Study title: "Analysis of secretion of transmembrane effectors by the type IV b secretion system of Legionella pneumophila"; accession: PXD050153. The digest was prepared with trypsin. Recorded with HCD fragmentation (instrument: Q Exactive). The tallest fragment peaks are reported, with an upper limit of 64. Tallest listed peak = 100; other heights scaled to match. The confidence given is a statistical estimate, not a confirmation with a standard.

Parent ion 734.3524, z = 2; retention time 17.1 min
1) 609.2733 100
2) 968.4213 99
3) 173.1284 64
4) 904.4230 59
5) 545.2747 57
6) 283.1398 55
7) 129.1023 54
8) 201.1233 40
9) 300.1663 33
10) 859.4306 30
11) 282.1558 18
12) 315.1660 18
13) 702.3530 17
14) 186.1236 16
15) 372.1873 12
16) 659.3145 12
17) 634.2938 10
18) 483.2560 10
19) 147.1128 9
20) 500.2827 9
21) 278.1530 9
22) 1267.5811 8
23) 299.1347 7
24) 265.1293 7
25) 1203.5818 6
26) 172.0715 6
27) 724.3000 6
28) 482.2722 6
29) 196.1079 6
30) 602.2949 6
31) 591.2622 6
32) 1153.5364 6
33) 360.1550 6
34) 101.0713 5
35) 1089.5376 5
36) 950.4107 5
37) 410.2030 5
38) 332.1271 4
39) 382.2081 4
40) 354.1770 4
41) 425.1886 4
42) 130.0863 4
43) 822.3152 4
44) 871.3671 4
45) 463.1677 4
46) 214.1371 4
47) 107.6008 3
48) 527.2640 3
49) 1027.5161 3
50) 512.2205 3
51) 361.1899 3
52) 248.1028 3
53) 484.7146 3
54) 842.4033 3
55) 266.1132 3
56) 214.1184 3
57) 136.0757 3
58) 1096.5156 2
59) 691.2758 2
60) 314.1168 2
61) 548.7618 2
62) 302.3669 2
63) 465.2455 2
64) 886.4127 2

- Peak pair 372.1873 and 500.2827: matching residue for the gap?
  The residue matching the gap of 128.0954 is lysine (K), residue mass 128.0950.

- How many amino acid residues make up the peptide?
  It has 13 residues.

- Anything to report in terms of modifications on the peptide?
  Yes. Modification entry: oxidation on M11.

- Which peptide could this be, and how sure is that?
  TVNGKPFDPSM(ox)MK
How sure: fairly high, 95%

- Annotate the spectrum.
  609.2733 y5
968.4213 y8
173.1284 a2
904.4230 y8-CH4SO
545.2747 y5-CH4SO
129.1023 y1-H2O
201.1233 b2
300.1663 NGK internal
859.4306 b8
315.1660 b3
702.3530 prec-CH4SO(2+)
186.1236 GK internal
372.1873 b4
634.2938 y11(2+)
483.2560 b5-NH3
147.1128 y1
500.2827 b5
278.1530 y2
1267.5811 y11
1203.5818 y11-CH4SO
172.0715 NG internal
724.3000 y6
482.2722 b5-H2O
602.2949 y11-CH4SO(2+)
591.2622 y5-H2O
1153.5364 y10
360.1550 PFD internal
1089.5376 y10-CH4SO
950.4107 y8-H2O
332.1271 PSM(ox) internal
354.1770 b4-H2O
425.1886 y3
130.0863 y1-NH3
871.3671 y7
463.1677 PSM(ox)M internal
512.2205 y4
361.1899 y3-CH4SO
484.7146 y8(2+)
842.4033 b8-NH3
214.1184 VN internal
1096.5156 y9
691.2758 PFDPSM(ox) internal
314.1168 PSM(ox)-H2O internal
548.7618 y9(2+)

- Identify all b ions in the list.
  b2, b3, b4, b5 and b8.

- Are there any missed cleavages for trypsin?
  No missed cleavages.

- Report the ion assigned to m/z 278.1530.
  The peak at m/z 278.1530 comes from y2, that is, the last 2 residues (MK), charge 1+.

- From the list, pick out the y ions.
  y1, y2, y3, y4, y5, y6, y7, y8, y9, y10 and y11.